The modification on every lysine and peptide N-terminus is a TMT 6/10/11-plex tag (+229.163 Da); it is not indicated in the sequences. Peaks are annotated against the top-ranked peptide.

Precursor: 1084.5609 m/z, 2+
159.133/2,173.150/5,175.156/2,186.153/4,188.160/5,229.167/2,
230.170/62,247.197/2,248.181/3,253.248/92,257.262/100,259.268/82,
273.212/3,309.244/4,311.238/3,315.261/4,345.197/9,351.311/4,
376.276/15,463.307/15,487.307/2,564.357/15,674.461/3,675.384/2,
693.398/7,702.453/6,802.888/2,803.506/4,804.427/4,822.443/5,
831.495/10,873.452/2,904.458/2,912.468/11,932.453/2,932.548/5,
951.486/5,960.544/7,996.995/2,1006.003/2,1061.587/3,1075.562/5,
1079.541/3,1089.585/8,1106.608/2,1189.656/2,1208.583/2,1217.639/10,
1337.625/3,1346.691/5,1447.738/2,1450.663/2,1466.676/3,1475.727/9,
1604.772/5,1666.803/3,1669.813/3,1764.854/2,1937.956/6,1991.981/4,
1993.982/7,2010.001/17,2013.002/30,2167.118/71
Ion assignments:
mz,ion
376.276,y1
463.307,y2
564.357,y3
693.398,y4
822.443,y5
951.486,y6
1079.541,y7
1208.583,y8
1337.625,y9
1466.676,y10
912.468,y11^2
345.197,b1
702.453,b2
831.495,b3
960.544,b4
1089.585,b5
1217.639,b6
1346.691,b7
1475.727,b8
1604.772,b9
802.888,b9^2
675.384,y4-H2O
804.427,y5-H2O
674.461,a2
803.506,a3
932.548,a4
1061.587,a5
1447.738,a8
1075.562,precursor-H2O^2
230.170,cleaved tag
Proposed sequence: DKEEEQEEETSK
Est. probability: 0.99
Close rivals: none
Mods: only the fixed ones
Theoretical neutral mass: 2167.1101 Da
Share of listed intensity explained: 34%
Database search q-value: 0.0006
Neutral mass: 2167.107 Da
Order not fixed by the main ion series: none

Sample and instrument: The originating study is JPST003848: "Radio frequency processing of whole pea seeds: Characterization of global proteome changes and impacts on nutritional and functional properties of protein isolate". Origin (species): Lathyrus oleraceus subsp. oleraceus. Conditions of this sample: material: seed protein isolate. Protease for the digest: trypsin. Instrument of acquisition: Q Exactive.